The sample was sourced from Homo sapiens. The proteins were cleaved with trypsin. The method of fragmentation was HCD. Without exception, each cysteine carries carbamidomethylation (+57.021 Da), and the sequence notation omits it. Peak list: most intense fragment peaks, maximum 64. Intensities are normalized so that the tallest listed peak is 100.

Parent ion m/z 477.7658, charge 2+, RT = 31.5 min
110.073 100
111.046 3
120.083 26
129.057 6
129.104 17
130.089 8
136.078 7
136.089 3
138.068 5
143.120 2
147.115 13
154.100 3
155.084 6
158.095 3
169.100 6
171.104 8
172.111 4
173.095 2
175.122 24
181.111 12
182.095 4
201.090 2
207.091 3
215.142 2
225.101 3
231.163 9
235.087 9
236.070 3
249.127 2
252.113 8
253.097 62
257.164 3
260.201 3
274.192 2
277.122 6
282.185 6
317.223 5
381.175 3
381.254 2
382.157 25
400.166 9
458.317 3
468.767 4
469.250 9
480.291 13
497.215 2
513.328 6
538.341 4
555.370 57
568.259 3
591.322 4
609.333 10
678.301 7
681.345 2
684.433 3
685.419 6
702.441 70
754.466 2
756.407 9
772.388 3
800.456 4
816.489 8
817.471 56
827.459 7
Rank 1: HN[Deamidated]FPALVR (secure, 99%)
Modified residues: deamidation on N2
Chemical formula: C44H67N13O11
Monoisotopic mass: 953.5083 Da
Mass error: +9.2 ppm
Intensity explained: 68%
Residues the ladder does not order: none
Matched peaks:
110.073,imm H
120.083,imm F
158.095,y1-17
169.100,int(PA)
175.122,y1
225.101,a2
235.087,b2-18
236.070,b2-17
253.097,b2
257.164,y2-17
274.192,y2
282.185,int(PAL)
381.254,int(PALV)
382.157,b3-18
400.166,b3
458.317,y4
468.767,parent-18(2+)
538.341,y5-17
555.370,y5
568.259,b5
681.345,b6
685.419,y6-17
702.441,y6
817.471,y7